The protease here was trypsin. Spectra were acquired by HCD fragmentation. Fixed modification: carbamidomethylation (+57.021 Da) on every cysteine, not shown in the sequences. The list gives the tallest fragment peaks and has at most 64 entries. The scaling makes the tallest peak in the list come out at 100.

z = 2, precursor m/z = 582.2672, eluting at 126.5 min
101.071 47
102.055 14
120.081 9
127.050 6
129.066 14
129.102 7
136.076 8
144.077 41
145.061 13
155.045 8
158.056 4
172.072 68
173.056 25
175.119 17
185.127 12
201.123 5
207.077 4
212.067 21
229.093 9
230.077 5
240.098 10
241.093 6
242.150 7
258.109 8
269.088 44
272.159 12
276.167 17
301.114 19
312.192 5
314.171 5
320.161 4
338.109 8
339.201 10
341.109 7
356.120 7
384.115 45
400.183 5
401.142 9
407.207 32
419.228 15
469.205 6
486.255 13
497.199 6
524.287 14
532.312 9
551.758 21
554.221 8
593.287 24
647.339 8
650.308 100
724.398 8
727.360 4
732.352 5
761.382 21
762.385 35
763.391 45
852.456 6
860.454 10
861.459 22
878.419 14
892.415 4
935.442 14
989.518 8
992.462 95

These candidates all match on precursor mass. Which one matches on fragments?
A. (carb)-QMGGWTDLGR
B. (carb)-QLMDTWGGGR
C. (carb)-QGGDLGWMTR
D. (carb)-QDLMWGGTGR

The answer is C, (carb)-QGGDLGWMTR. Matched b and y fragment ions: 3 for A, 3 for B, 12 for C and 4 for D.

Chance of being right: 0.99
Ion assignments: 101.071 immonium Q, 144.077 a1, 145.061 int(GD-CO), 172.072 b1, 173.056 int(GD), 175.119 y1, 212.067 b2-NH3, 229.093 b2, 230.077 int(GGD), 269.088 b3-NH3, 276.167 y2, 384.115 b4-NH3, 401.142 b4, 407.207 y3, 497.199 b5-NH3, 554.221 b6-NH3, 593.287 y4, 650.308 y5, 763.391 y6, 878.419 y7, 935.442 y8, 992.462 y9